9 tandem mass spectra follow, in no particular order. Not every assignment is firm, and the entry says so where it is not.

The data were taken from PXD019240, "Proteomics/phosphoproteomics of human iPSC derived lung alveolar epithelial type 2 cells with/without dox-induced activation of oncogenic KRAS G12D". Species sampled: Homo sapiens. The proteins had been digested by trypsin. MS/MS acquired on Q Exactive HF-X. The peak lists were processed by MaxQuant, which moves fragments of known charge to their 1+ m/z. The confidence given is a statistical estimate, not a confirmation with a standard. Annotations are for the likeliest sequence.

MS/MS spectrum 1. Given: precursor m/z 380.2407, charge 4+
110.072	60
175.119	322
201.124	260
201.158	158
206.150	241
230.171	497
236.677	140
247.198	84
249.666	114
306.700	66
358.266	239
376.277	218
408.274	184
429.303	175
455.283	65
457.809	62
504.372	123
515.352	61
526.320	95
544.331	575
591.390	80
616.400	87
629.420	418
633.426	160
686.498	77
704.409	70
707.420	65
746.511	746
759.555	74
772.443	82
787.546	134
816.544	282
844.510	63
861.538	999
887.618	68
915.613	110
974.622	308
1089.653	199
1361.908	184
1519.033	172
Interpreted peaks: y1 +R = 175.119 | y3 +TK[TMT6plex] = 633.426 | y4 +L = 746.511 | y5 +D = 861.538 | y6 +I = 974.622 | y7 +D = 1089.653 | b1 +[TMT6plex]-K = 358.266 | b2 +A = 429.303 | b3 +D = 544.331 | b5 +ID = 772.443 | y2-NH3 = 515.352 | y3-NH3 = 616.400 | y5-NH3 = 844.510 | b2-H2O 2+ = 206.150 | b3-H2O = 526.320 | intact tag = 230.171
Sequence: [TMT6plex]-KADIDLTK[TMT6plex]R (highly likely)
Mass error: -0.4 ppm
Matched intensity: 60%

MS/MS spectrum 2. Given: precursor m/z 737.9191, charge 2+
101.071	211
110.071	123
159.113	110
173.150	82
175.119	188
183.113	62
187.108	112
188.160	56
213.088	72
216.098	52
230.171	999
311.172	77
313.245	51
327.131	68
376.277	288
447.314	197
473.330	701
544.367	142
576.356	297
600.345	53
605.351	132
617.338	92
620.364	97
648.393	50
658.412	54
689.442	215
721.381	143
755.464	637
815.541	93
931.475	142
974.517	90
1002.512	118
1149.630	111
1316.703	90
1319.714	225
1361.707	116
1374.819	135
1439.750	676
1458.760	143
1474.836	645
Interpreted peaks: y1 +K[TMT6plex] = 376.277 | y2 +P = 473.330 | y3 +A = 544.367 | y4 +N = 658.412 | y5 +P = 755.464 | b2 +[TMT6plex]-FK[Succinyl] = 605.351 | b5 +DPN = 931.475 | b6 +A = 1002.512 | a6 = 974.517 | prec = 1474.836 | int(DPN) = 327.131 | intact tag = 230.171
Sequence: [TMT6plex]-FK[Succinyl]DPNAPK[TMT6plex] (highly likely)
Mass error: +0.2 ppm
Matched intensity: 51%
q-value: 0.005

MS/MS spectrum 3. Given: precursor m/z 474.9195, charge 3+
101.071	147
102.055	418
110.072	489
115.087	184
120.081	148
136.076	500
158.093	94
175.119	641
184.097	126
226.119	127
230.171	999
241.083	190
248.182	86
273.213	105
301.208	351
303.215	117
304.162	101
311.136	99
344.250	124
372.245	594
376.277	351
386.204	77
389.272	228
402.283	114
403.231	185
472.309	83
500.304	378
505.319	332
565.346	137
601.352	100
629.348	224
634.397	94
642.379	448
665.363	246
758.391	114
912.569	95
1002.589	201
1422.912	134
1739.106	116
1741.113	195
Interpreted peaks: y1 +R = 175.119 | y2 +K[Succinyl] = 403.231 | y4 +YV = 665.363 | b1 +[TMT6plex]-A = 301.208 | b2 +A = 372.245 | b3 +Q = 500.304 | b4 +E = 629.348 | b5 +E = 758.391 | y1-NH3 = 158.093 | y2-NH3 = 386.204 | a1 = 273.213 | a2 = 344.250 | a3 = 472.309 | a4 = 601.352 | immonium Q = 101.071 | immonium E = 102.055 | immonium Y = 136.076 | intact tag = 230.171
Sequence: [TMT6plex]-AAQEEYVK[Succinyl]R (highly likely)
Mass error: +0.9 ppm
Matched intensity: 57%
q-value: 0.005

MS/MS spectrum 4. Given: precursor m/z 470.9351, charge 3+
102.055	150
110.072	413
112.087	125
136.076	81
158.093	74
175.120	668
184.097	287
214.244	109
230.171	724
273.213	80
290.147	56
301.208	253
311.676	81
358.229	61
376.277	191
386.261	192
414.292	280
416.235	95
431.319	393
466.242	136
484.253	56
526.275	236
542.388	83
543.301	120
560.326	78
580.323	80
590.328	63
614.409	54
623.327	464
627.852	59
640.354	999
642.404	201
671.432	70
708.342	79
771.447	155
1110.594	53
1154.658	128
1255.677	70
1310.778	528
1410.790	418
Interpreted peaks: y1 +R = 175.120 | y2 +D = 290.147 | y4 +PR = 543.301 | y5 +P = 640.354 | y8 +LK[Succinyl]E = 1110.594 | b1 +[TMT6plex]-A = 301.208 | b2 +L = 414.292 | b3 +K[Succinyl] = 642.404 | b4 +E = 771.447 | y1-NH3 = 158.093 | y4-NH3 = 526.275 | y5-NH3 = 623.327 | y5-H2O 2+ = 311.676 | a1 = 273.213 | a3 = 614.409 | prec = 1410.790 | int(PPRD) = 466.242 | immonium E = 102.055 | immonium R-NH3 = 112.087 | intact tag = 230.171
Sequence: [TMT6plex]-ALK[Succinyl]EPPRDR (highly likely)
Mass error: +0.4 ppm
Matched intensity: 63%
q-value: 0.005

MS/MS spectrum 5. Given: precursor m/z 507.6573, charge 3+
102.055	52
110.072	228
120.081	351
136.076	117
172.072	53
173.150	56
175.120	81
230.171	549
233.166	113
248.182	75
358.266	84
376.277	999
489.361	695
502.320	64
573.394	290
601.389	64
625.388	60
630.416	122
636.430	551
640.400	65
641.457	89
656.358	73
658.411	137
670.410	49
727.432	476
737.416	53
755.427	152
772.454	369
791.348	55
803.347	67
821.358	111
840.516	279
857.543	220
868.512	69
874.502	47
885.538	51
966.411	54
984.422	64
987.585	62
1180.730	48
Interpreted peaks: y1 +K[TMT6plex] = 376.277 | y2 +I = 489.361 | y3 +F = 636.430 | b1 +[TMT6plex]-K = 358.266 | b3 +SG = 502.320 | b4 +V = 601.389 | b5 +G = 658.411 | b6 +N = 772.454 | b7 +I = 885.538 | b5-H2O = 640.400 | b6-NH3 = 755.427 | b7-NH3 = 868.512 | a4 = 573.394 | a5 = 630.416 | a7 = 857.543 | int(GN) = 172.072 | immonium F = 120.081 | intact tag = 230.171
Sequence: [TMT6plex]-KSGVGNIFIK[TMT6plex] (more likely than not) / K[TMT6plex]SGVGNIFIK[TMT6plex] (less likely)
Same sequence; the site is what is uncertain.

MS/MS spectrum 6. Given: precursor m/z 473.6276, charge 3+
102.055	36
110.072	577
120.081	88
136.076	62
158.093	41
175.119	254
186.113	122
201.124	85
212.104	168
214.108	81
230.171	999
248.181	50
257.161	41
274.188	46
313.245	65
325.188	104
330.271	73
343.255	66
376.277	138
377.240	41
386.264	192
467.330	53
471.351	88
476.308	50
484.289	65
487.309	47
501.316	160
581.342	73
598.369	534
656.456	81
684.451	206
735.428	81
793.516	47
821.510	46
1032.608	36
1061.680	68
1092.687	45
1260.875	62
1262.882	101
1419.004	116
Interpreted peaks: y1 +R = 175.119 | y2 +V = 274.188 | y4 +NI = 501.316 | y5 +P = 598.369 | y6 +H = 735.428 | b1 +[TMT6plex]-L = 343.255 | b3 +LK[Succinyl] = 684.451 | b4 +H = 821.510 | b6 +PN = 1032.608 | y1-NH3 = 158.093 | y2-NH3 = 257.161 | y4-NH3 = 484.289 | y5-NH3 = 581.342 | a3 = 656.456 | a4 = 793.516 | int(PN) = 212.104 | int(PNI) = 325.188 | immonium H = 110.072 | intact tag = 230.171
Sequence: [TMT6plex]-LLK[Succinyl]HPNIVR (highly likely)
Mass error: +0.1 ppm
Matched intensity: 69%
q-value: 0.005

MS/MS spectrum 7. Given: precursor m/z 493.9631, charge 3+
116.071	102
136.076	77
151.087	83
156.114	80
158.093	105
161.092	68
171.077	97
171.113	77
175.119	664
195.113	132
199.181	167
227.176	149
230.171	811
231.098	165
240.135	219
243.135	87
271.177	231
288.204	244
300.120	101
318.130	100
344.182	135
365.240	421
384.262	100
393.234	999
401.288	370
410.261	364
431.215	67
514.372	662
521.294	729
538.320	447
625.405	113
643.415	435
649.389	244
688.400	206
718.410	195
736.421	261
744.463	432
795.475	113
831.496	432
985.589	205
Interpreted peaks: y1 +R = 175.119 | y2 +I = 288.204 | y3 +L = 401.288 | y4 +L = 514.372 | y5 +E = 643.415 | y6 +T = 744.463 | y7 +S = 831.496 | b3 +YQK[TMT6plex] = 649.389 | b4 +S = 736.421 | y1-NH3 = 158.093 | y2-NH3 = 271.177 | y3-NH3 = 384.262 | y5-H2O = 625.405 | b4-H2O = 718.410 | int(LL-CO) = 199.181 | int(LL) = 227.176 | int(TE) = 231.098 | int(EL) = 243.135 | int(STE-H2O) = 300.120 | int(STE) = 318.130 | int(TEL) = 344.182 | int(STEL) = 431.215 | immonium Y = 136.076 | intact tag = 230.171
Sequence: YQK[TMT6plex]STELLIR (almost certain)
Mass error: +1.0 ppm
Matched intensity: 59%
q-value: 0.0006

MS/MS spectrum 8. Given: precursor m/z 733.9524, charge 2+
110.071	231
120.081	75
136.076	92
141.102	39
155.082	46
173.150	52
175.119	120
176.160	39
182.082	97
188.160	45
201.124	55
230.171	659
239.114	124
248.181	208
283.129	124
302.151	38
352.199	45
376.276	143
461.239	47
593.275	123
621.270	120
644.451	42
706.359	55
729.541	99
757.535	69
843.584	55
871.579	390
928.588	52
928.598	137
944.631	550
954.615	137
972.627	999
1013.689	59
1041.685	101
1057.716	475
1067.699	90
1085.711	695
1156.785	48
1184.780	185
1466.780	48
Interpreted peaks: y1 +Y = 182.082 | y2 +T = 283.129 | b2 +[TMT6plex]-K[TMT6plex]G = 644.451 | b3 +I = 757.535 | b4 +N = 871.579 | b5 +T = 972.627 | b6 +L = 1085.711 | b7 +V = 1184.780 | b5-H2O = 954.615 | b6-H2O = 1067.699 | a3 = 729.541 | a4 = 843.584 | a5 = 944.631 | a6 = 1057.716 | a7 = 1156.785 | int(VT) = 201.124 | immonium Y = 136.076 | intact tag = 230.171
Sequence: [TMT6plex]-K[TMT6plex]GINTLVTY (almost certain)
Mass error: -0.5 ppm
Matched intensity: 71%
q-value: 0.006
Cleavage: one end was not made by the enzyme

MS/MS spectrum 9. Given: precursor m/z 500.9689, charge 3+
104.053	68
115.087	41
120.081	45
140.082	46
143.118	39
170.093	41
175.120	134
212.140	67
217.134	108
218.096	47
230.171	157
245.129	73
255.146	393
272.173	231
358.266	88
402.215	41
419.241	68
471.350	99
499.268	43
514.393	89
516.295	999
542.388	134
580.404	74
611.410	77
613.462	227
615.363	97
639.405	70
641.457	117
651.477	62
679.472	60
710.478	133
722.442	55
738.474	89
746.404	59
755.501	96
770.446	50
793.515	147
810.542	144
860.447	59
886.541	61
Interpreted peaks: y1 +R = 175.120 | y2 +P = 272.173 | y3 +F = 419.241 | y4 +P = 516.295 | y5 +V = 615.363 | y6 +M = 746.404 | y7 +N = 860.447 | b1 +[TMT6plex]-K = 358.266 | b2 +L = 471.350 | b3 +A = 542.388 | b4 +V = 641.457 | b5 +N = 755.501 | b6 +M = 886.541 | y2-NH3 = 255.146 | y3-NH3 = 402.215 | y4-NH3 = 499.268 | b5-NH3 = 738.474 | a3 = 514.393 | a4 = 613.462 | int(PF-CO) = 217.134 | int(PF) = 245.129 | immonium M = 104.053 | immonium F = 120.081 | intact tag = 230.171
Sequence: [TMT6plex]-KLAVNMVPFPR (highly likely) / K[TMT6plex]LAVNMVPFPR (less likely)
Same sequence; the site is what is uncertain.
Mass error: -0.0 ppm
Matched intensity: 76%